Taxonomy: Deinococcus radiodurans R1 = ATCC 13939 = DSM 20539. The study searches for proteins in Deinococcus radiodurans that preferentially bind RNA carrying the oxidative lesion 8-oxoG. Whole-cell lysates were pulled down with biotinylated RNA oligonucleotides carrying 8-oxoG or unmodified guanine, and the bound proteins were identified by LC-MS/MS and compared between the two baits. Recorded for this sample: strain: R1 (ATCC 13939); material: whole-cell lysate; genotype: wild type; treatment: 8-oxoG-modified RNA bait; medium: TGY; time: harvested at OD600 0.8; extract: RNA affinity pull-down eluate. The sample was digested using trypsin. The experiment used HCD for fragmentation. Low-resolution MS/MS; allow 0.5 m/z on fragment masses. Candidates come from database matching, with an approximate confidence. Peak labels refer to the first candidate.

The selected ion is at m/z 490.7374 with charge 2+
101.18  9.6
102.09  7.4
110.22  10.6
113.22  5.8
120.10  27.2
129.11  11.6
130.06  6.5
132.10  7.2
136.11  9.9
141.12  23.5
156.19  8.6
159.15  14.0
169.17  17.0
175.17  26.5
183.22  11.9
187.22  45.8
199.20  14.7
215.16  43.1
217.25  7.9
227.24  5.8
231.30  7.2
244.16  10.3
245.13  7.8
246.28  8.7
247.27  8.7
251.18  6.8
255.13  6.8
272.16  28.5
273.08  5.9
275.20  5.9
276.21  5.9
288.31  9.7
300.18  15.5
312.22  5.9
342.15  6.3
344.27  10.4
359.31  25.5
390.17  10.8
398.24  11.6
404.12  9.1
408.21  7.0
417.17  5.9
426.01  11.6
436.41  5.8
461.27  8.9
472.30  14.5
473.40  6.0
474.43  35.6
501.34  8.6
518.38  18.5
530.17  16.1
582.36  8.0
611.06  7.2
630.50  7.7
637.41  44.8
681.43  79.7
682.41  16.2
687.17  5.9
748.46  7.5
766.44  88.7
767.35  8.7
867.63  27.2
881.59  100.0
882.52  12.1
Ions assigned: 136.11 -> immonium Y, 175.17 -> y1, 187.22 -> a2, 215.16 -> b2, 288.31 -> y2, 344.27 -> b3, 359.31 -> y3, 474.43 -> y4, 637.41 -> y5, 748.46 -> y6-H2O, 766.44 -> y6, 767.35 -> y6 iso1, 881.59 -> y7, 882.52 -> y7 iso1
Top candidate: VDEYDALR
Probability: 0.99
Calculated mass: 979.4611 Da
Precursor mass error: -0.8 ppm
Intensity explained: 44%
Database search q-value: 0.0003
Protein: Outer membrane protein SlpA (slpA, Q9RRB6)
Location: 167-174
Protein's organism: Deinococcus radiodurans
Stretches of unproven order: none